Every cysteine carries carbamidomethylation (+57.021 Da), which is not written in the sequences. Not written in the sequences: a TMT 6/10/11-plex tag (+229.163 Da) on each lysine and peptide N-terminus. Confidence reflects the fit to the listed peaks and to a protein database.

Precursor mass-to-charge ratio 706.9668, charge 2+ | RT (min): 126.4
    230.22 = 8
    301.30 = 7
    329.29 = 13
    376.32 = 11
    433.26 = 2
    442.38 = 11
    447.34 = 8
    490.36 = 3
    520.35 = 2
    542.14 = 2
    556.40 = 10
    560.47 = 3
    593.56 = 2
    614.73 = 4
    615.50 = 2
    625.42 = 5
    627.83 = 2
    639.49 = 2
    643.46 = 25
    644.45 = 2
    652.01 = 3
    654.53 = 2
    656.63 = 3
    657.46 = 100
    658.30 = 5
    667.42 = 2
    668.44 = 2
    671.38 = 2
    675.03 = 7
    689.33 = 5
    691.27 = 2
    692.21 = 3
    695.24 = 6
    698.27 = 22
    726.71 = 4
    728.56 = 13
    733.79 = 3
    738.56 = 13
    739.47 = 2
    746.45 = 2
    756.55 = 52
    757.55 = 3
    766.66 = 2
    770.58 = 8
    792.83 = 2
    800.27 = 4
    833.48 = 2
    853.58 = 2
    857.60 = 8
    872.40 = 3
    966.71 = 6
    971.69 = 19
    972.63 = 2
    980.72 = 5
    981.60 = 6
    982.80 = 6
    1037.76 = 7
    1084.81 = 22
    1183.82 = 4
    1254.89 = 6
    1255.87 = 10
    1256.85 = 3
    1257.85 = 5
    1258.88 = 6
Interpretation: VINSIPLAK
Confidence: near certain
Mods: only the fixed ones
Elemental formula: C60[13C]8H119N13[15N]2O16
Theoretical neutral mass: 1411.9168 Da
Mass error: +1.6 ppm
Matched intensity: 73%
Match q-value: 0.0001
Protein match: Centrosomal protein of 57 kDa (CEP57, Q86XR8)
Organism: Homo sapiens
Measured neutral mass: 1411.919 Da
Stretches of unproven order: none
Ion assignments:
y1 +K	376.32
y2 +A	447.34
y3 +L	560.47
y4 +P	657.46
y5 +I	770.58
y6 +S	857.60
y7 +N	971.69
y8 +I	1084.81
b1 +V	329.29
b2 +I	442.38
b3 +N	556.40
b4 +S	643.46
b5 +I	756.55
b6 +P	853.58
b7 +L	966.71
b8 +A	1037.76
y4-H2O	639.49
b4-H2O	625.42
b5-H2O	738.56
a1	301.30
a5	728.56
precursor-H2O 2+	698.27
b4 13C	644.45
y4 13C	658.30
b5 13C	757.55
y7 13C	972.63

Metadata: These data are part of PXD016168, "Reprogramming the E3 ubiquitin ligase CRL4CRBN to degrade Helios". organism=Homo sapiens. Urea lysis, reduction/alkylation, methanol/chloroform precipitation, LysC/trypsin digestion, TMT 11-plex labelling, high-pH reversed-phase fractionation into 24 pooled fractions; nanoLC 190 min gradient on Orbitrap Fusion Lumos. Sample conditions: run type: fraction series; strain: Jurkat; material: cells; health: T-cell acute lymphoblastic leukemia cell line; time: 4 hours; tmt channels: vehicle (DMSO) x3, ALV1 1 µM, ALV2 1 µM; fraction: 11. The digestion used trypsin. Instrument: Orbitrap Fusion Lumos (fragmentation by CID). The fragment scans are low resolution (about ±0.5 m/z).